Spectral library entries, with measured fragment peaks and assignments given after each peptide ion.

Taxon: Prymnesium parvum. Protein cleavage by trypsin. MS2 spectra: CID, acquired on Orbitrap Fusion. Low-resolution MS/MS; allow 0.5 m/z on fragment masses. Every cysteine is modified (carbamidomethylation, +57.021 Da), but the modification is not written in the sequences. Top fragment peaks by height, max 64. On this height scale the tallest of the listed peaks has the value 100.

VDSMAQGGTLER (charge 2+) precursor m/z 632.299
204.13 ... 13
215.07 ... 7 b2
243.15 ... 7
265.19 ... 5
290.08 ... 7
291.23 ... 55
302.21 ... 11 b3
304.19 ... 9 y2
314.14 ... 5
324.23 ... 26
339.29 ... 5
342.21 ... 21
373.27 ... 9
387.25 ... 6
390.29 ... 11
394.16 ... 15
404.10 ... 5
405.05 ... 10
411.21 ... 12
415.16 ... 8 b4-H2O
416.17 ... 7
417.25 ... 15 y3
429.24 ... 14
468.36 ... 10
481.79 ... 12 y9++
486.30 ... 10 b5-H2O
491.33 ... 9
493.22 ... 15
504.22 ... 20 b5
516.25 ... 8
518.21 ... 13 y4
519.24 ... 5 y4 iso1
525.28 ... 8 y10++
546.24 ... 14
556.45 ... 5
564.29 ... 17
575.24 ... 15 y5
582.85 ... 8 y11++
588.37 ... 13
595.69 ... 5
596.35 ... 12
597.16 ... 7
600.25 ... 7
603.26 ... 6
604.45 ... 5
613.62 ... 6
614.34 ... 100 b6-H2O or y6-H2O
615.23 ... 19
621.14 ... 5
622.73 ... 7
623.27 ... 75 precursor-H2O++
623.83 ... 7
643.30 ... 18
700.42 ... 44
746.29 ... 5 b8
760.41 ... 53 y7
771.41 ... 32
831.40 ... 46 y8
847.21 ... 6
870.42 ... 12
962.46 ... 11 y9
999.54 ... 10
1049.54 ... 13 y10
1089.42 ... 12 b11
Probability: 0.99